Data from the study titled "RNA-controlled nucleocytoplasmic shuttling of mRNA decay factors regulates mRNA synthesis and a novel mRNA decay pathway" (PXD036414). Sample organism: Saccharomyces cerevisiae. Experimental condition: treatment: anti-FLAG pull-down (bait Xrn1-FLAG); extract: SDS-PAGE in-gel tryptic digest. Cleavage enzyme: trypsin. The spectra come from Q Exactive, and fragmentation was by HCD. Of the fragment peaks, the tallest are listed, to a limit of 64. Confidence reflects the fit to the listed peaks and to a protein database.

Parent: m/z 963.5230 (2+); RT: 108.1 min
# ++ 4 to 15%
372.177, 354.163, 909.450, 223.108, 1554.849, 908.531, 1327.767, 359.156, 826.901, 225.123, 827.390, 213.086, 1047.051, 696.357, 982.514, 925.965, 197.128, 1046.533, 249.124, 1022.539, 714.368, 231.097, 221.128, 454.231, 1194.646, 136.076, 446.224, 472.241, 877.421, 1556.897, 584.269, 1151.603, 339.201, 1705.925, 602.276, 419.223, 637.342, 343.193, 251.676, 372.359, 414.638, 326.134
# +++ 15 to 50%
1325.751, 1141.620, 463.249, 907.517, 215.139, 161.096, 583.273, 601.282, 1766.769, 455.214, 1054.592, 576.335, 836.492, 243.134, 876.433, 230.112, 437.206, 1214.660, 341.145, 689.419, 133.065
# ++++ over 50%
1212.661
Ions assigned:
463.249: y4
576.335: y5
689.419: y6
836.492: y7
907.517: y8
1054.592: y9
1141.620: y10
1212.661: y11
1325.751: y12
1554.849: y14
243.134: b2
372.177: b3
601.282: b5
714.368: b6
446.224: y4-NH3
1194.646: y11-H2O
225.123: b2-H2O
354.163: b3-H2O
455.214: b4-H2O
583.273: b5-H2O
696.357: b6-H2O
215.139: a2
213.086: int(ET-H2O)
230.112: int(TQ)
231.097: int(ET)
341.145: int(ETQ-H2O)
359.156: int(ETQ)
472.241: int(LETQ)
Possible peptides:
1. ELETQIASFAFLINTTK, probability 90%
Error: +8.7 ppm
Matched intensity: 60%
Backbone bonds with an ion: 11 of 16
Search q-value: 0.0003
Protein match: Nucleolar complex protein 2 (NOC2, P39744)
Order not fixed by the main ion series: E1-L2, T4-Q5, N14-K17